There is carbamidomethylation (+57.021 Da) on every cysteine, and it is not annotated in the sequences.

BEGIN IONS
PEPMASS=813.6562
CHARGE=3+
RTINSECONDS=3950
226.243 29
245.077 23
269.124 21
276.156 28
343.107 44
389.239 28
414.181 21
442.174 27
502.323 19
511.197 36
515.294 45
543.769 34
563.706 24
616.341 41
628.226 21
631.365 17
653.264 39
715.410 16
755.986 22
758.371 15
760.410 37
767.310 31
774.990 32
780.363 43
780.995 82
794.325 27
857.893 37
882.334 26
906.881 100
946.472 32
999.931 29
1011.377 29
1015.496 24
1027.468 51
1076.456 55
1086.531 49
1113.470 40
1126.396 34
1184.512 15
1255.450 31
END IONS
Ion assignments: 276.156 (y(2)) | 389.239 (y(3)) | 502.323 (y(4)) | 631.365 (y(5)) | 760.410 (y(6)) | 946.472 (y(8)) | 1113.470 (y(9)) | 1184.512 (y(10)) | 653.264 (b(5)) | 767.310 (b(6)) | 882.334 (b(7)) | 1011.377 (b(8)) | 1126.396 (b(9)) | 563.706 (b(9)^2) | 1255.450 (b(10)) | 628.226 (b(10)^2) | 1015.496 (y(9)-H3PO4) | 1086.531 (y(10)-H3PO4) | 543.769 (y(10)-H3PO4^2) | 780.995 (p-H3PO4^3) | 245.077 (int DE)
Possible identities: {"SRS(ph)EINDEDEAS(ph)GEEELLEK": "65%", "S(ph)RSEINDEDEAS(ph)GEEELLEK": "30%"}
The site of the modification is ambiguous.

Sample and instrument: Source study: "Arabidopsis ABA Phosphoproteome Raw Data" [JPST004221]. The sample under study is from Arabidopsis thaliana. The sample: strain: Col-0; genotype: wild type; material: root; treatment: abscisic acid (ABA); dose: 50 µM; time: 0 min; extract: phosphopeptide enrichment (HAMMOC). Digestion: trypsin. Fragmentation by HCD; spectra measured on Q Exactive.